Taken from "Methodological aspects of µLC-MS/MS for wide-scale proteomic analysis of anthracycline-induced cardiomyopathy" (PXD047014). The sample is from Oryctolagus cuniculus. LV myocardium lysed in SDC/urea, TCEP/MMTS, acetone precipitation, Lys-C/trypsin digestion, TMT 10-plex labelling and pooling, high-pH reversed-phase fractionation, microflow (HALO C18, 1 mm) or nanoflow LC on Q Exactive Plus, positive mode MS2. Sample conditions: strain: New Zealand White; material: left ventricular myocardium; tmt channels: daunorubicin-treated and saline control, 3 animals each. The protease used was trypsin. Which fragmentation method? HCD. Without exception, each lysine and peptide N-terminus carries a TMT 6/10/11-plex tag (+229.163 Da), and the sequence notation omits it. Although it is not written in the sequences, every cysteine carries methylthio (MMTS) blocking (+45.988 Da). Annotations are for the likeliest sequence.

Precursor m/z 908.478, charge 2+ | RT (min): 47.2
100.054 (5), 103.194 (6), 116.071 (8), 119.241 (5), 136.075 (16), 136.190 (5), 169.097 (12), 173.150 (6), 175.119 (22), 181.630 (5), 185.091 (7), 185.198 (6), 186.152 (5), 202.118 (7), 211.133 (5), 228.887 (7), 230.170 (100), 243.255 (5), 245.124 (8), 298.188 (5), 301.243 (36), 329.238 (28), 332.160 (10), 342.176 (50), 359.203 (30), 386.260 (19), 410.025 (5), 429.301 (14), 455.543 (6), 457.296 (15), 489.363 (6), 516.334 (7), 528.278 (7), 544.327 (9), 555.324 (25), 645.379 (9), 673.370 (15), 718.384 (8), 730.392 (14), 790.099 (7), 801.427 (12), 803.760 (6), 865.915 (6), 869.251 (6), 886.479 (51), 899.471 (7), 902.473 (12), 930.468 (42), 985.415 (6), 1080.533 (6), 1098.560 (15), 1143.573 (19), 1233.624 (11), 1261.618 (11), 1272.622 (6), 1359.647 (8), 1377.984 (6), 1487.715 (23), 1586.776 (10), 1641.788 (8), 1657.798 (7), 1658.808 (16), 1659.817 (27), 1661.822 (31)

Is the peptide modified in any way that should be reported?
No, none to report.

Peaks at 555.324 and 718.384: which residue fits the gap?
The gap equals 163.060 and corresponds to tyrosine (Y), which has a residue mass of 163.063.

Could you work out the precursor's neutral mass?
From (m/z − 1.00728) × 2 we get 1814.941 Da.

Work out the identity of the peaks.
m/z 175.119: y1 +R
m/z 359.203: y3 +PS
m/z 555.324: y5 +PV
m/z 718.384: y6 +Y
m/z 886.479: y8 +PA
m/z 1143.573: y11 +GAE
m/z 1272.622: y12 +E
m/z 1359.647: y13 +S
m/z 1487.715: y15 +GA
m/z 329.238: b1 +V
m/z 386.260: b2 +G
m/z 457.296: b3 +A
m/z 544.327: b4 +S
m/z 673.370: b5 +E
m/z 730.392: b6 +G
m/z 801.427: b7 +A
m/z 930.468: b8 +E
m/z 1098.560: b10 +PA
m/z 1261.618: b11 +Y
m/z 245.124: y2-NH3
m/z 342.176: y3-NH3
m/z 301.243: a1
m/z 429.301: a3
m/z 516.334: a4
m/z 645.379: a5
m/z 902.473: a8
m/z 1233.624: a11
m/z 899.471: p-H2O^2
m/z 169.097: internal-PA
m/z 185.091: internal-PS
m/z 332.160: internal-PAY
m/z 528.278: internal-PAYPV
m/z 136.075: imm. Y
m/z 230.170: intact tag

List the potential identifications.
VGASEGAEPAYPVPSR
Confidence in the match: 0.99